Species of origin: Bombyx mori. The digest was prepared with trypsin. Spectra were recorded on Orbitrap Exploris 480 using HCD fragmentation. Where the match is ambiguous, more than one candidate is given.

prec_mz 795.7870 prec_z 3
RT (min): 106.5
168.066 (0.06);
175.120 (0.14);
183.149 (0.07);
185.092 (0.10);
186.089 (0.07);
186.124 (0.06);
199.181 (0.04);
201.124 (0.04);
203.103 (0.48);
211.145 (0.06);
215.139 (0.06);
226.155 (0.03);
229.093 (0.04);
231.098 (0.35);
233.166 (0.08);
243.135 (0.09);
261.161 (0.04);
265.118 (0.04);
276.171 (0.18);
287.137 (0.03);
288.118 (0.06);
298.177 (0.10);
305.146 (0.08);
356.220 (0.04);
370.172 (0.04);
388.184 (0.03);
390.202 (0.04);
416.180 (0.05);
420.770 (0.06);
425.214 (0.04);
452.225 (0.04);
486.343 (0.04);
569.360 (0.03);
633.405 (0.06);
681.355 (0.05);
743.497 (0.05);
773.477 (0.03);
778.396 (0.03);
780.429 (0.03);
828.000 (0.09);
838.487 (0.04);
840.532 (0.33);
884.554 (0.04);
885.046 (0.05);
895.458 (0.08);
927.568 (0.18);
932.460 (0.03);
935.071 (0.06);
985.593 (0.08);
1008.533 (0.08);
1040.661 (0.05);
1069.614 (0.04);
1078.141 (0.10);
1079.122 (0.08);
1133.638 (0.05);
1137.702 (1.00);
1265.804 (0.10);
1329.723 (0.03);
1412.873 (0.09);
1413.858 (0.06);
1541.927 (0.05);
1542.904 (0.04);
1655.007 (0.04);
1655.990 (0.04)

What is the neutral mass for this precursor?
It is 2384.339 Da, since (m/z − 1.00728) × 3 gives that value.

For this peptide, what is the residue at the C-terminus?
R, arginine.

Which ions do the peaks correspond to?
175.12 = y1+; 486.34 = y4+; 743.50 = y7+; 840.53 = y8+; 420.77 = y8++; 927.57 = y9+; 1040.66 = y10+; 1137.70 = y11+; 569.36 = y11++; 1265.80 = y12+; 633.41 = y12++; 1412.87 = y13+; 1541.93 = y14+; 1655.01 = y15+; 828.00 = y15++; 884.55 = y16++; 935.07 = y17++; 985.59 = y18++; 1078.14 = y20++; 231.10 = b2+; 288.12 = b3+; 416.18 = b4+; 1069.61 = y20-NH3++; 1133.64 = y21-H2O++; 203.10 = a2+; 388.18 = a4+; 183.15 = int(PL-CO); 185.09 = int(SP); 186.09 = int(GQ); 201.12 = int(LS); 211.15 = int(PL); 215.14 = int(TI); 226.16 = int(KP); 243.14 = int(LE); 276.17 = int(FK); 287.14 = int(GQT); 298.18 = int(PLS); 356.22 = int(ILE); 390.20 = int(LEF)

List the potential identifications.
TEGQTTILEFKPLSPGTVVVIR
Confidence: almost certain, 99%
Alternative assignments: none

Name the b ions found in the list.
b2, b3 and b4.

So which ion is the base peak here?
The annotation at m/z 1137.702 is y11+, which stands for the last 11 residues (PLSPGTVVVIR), charge 1+.